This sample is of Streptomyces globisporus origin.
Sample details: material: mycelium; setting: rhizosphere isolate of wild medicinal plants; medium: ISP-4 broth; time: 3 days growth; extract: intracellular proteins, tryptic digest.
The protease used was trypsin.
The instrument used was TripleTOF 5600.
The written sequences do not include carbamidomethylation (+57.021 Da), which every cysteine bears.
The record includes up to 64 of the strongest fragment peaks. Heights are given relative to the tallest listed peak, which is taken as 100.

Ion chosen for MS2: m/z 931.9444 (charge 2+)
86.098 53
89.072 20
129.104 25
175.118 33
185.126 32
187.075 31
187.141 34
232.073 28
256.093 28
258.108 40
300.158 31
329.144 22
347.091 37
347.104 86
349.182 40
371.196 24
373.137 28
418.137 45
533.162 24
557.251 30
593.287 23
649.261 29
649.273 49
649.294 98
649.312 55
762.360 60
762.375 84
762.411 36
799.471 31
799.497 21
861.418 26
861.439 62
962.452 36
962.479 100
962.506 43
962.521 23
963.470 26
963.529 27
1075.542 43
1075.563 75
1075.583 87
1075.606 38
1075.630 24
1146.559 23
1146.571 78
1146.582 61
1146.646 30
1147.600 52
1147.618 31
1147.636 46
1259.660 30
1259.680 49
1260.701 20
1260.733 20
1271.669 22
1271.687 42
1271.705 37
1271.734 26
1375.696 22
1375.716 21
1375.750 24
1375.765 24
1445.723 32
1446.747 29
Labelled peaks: 86.098: imm L/I, 175.118: y1, 232.073: b2, 258.108: internal DAA, 347.104: b3, 349.182: y3, 373.137: internal DAAD, 418.137: b4, 649.294: y7, 762.375: y8, 861.439: y9, 962.479: y10, 1075.583: y11, 1259.680: y13
Possible identities: {"ACDAADLALTVLGGGESSR": "very strong, 99%"}
Mods: only the fixed ones | Elemental formula: C75H127N23O30S | Calculated monoisotopic mass: 1861.8840 Da | Error: -5.2 ppm | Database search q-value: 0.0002 | Neutral mass: 1861.874 Da